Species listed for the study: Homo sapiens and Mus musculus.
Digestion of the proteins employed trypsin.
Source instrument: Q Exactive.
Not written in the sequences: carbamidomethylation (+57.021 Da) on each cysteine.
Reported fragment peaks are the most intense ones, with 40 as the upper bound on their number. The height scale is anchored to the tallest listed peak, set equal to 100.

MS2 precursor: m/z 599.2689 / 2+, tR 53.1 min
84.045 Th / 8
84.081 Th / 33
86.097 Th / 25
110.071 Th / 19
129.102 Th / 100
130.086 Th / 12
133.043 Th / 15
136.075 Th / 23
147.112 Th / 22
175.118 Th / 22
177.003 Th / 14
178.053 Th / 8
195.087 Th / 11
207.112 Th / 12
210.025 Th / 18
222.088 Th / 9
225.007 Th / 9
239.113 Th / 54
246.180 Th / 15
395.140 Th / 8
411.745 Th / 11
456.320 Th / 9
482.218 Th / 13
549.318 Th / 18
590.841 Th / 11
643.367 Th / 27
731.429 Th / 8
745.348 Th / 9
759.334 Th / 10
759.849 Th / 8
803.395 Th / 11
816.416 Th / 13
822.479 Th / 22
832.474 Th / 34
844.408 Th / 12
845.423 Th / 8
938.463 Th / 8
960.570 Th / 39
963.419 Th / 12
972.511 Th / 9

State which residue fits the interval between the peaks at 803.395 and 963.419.
Between the peaks lies a gap of 160.024, matching cysteine (C) with carbamidomethylation, for which the residue mass is 160.031.

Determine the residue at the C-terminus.
The residue is arginine (R).

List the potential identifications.
YACCPGWKR [confident, 99%]

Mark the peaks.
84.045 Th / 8 ?
84.081 Th / 33 imm K-NH3
86.097 Th / 25 ?
110.071 Th / 19 ?
129.102 Th / 100 ?
130.086 Th / 12 ?
133.043 Th / 15 imm C(cam)
136.075 Th / 23 imm Y
147.112 Th / 22 ?
175.118 Th / 22 y(1)
177.003 Th / 14 ?
178.053 Th / 8 ?
195.087 Th / 11 ?
207.112 Th / 12 a(2)
210.025 Th / 18 ?
222.088 Th / 9 ?
225.007 Th / 9 ?
239.113 Th / 54 ?
246.180 Th / 15 ?
395.140 Th / 8 b(3)
411.745 Th / 11 ?
456.320 Th / 9 ?
482.218 Th / 13 y(7)++
549.318 Th / 18 ?
590.841 Th / 11 ?
643.367 Th / 27 y(5)
731.429 Th / 8 ?
745.348 Th / 9 ?
759.334 Th / 10 ?
759.849 Th / 8 ?
803.395 Th / 11 y(6)
816.416 Th / 13 ?
822.479 Th / 22 ?
832.474 Th / 34 ?
844.408 Th / 12 ?
845.423 Th / 8 ?
938.463 Th / 8 ?
960.570 Th / 39 ?
963.419 Th / 12 y(7)
972.511 Th / 9 ?

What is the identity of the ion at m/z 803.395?
mz=803.395; ion=y(6); description=the last 6 residues (CPGWKR), charge 1+

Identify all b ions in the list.
b3.

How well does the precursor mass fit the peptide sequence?
The error is +1.1 ppm relative to the theoretical m/z of 599.2682.

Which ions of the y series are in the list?
y1, y5, y6 and y7.